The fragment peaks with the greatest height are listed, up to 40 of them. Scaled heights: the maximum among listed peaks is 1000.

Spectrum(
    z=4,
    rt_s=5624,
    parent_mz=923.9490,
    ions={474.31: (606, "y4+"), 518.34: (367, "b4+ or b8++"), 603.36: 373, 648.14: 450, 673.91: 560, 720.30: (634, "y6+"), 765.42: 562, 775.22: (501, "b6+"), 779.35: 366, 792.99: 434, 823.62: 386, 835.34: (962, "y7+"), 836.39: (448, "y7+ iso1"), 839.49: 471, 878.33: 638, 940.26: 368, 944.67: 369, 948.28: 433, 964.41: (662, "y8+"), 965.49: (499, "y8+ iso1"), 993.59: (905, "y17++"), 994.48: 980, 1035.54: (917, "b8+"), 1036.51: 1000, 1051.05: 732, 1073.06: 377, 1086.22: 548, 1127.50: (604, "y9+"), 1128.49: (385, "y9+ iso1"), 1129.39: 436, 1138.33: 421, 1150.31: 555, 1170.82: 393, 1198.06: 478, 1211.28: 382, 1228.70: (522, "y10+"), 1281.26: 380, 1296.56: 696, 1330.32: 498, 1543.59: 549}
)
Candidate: KIEFEQFLPMMQAISNNKDQATYEDFVEGLR selected as M+1 - low or KIEFEQFLPMMQAISNNKDQ[+0.9840]ATYEDFVEGLR - very low or KIEFEQFLPMMQAISNN[+0.9840]KDQATYEDFVEGLR - very low or KIEFEQFLPMMQAISN[+0.9840]NKDQATYEDFVEGLR - very low

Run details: The sample analysed here came from Homo sapiens. Sample conditions: material: skeletal muscle biopsy; clinical group: healthy (no neuromuscular disorder); extract: whole tissue protein lysate, tryptic digest. The peptides come from proteins digested with trypsin. The instrument in this experiment was Orbitrap Fusion Lumos; ions were fragmented by HCD. Fragment tolerance: 0.5 m/z.